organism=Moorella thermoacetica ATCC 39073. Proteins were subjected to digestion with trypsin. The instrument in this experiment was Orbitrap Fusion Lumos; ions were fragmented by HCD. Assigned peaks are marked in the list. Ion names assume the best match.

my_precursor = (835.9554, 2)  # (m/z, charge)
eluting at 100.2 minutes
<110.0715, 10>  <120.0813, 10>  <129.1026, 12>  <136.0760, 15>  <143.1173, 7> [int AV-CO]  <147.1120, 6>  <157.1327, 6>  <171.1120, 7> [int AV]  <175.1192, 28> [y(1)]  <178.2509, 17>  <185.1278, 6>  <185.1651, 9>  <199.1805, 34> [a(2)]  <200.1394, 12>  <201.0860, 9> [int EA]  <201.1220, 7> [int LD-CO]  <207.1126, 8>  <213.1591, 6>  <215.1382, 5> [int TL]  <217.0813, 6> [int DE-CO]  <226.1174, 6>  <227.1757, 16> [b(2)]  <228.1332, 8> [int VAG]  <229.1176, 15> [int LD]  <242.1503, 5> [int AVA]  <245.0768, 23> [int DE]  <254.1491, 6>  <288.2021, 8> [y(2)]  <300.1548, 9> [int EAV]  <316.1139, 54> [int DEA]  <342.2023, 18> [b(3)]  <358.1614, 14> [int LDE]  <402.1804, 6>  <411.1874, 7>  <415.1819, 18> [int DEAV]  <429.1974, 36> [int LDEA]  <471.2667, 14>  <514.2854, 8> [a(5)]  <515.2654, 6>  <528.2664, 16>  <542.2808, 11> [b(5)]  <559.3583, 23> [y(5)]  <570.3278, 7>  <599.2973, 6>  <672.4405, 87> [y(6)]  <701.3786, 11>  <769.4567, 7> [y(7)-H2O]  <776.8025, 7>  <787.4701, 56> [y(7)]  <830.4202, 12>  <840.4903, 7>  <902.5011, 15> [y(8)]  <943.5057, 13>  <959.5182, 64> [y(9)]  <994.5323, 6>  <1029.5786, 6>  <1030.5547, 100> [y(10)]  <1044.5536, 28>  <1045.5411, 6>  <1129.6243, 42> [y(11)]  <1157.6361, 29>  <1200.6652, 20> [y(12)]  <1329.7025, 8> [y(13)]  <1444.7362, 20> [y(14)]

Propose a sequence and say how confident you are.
{"ILDEAVAGDN[Deamidated]IGTLLR": "very strong, 99%"}

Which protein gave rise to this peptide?
Elongation factor Tu (tuf, Q2RFP5), residues 271 to 286 (not unique: other genes encoding it, 1).

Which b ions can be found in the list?
b2, b3 and b5.

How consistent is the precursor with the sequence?
Calculation gives m/z 835.9516, hence an error of +4.5 ppm.

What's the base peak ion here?
The signal at m/z 1030.5547 corresponds to y(10), namely the last 10 residues (AGDNIGTLLR), charge 1+.